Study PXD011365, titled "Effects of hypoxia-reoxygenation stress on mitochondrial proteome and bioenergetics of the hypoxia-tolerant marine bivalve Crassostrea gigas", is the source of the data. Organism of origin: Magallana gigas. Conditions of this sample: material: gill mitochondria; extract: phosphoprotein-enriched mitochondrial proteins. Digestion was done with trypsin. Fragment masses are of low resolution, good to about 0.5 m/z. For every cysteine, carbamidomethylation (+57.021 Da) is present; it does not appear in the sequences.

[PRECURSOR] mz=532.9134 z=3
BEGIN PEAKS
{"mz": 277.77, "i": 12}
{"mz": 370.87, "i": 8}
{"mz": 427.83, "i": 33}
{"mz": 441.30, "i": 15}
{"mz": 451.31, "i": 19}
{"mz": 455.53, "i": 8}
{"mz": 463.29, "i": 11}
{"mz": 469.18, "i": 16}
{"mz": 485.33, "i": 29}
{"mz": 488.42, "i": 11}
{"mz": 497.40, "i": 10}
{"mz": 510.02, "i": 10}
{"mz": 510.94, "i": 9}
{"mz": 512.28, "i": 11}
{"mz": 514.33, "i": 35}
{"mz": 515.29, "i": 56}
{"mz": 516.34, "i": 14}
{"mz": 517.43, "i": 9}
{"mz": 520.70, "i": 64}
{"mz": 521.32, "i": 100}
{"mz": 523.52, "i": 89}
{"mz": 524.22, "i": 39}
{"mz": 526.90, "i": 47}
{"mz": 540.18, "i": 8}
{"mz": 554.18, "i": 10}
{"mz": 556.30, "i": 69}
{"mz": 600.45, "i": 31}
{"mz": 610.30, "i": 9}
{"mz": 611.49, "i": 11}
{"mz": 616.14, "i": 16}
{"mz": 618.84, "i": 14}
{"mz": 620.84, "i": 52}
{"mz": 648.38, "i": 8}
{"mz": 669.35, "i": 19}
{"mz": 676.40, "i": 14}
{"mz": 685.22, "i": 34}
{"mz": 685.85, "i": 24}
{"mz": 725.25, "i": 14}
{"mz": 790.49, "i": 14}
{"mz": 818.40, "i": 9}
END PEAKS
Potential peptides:
1. QVEEAADNADIHER, high
Molecular formula: C64H101N21O27
Precursor mass error: +0.5 ppm
Intensity explained: 43%
Bond coverage: 10 of 13
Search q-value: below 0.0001
Observed mass: 1595.718 Da
Fragment ions:
mz,ion
441.30,y3
554.18,y4
277.77,y4(2+)
669.35,y5
370.87,y6(2+)
427.83,y7(2+)
485.33,y8(2+)
520.70,y9(2+)
556.30,y10(2+)
620.84,y11(2+)
685.22,y12(2+)
469.18,b4-17
540.18,b5-17
610.30,b6-18
455.53,b9-18(2+)
526.90,prec-18(3+)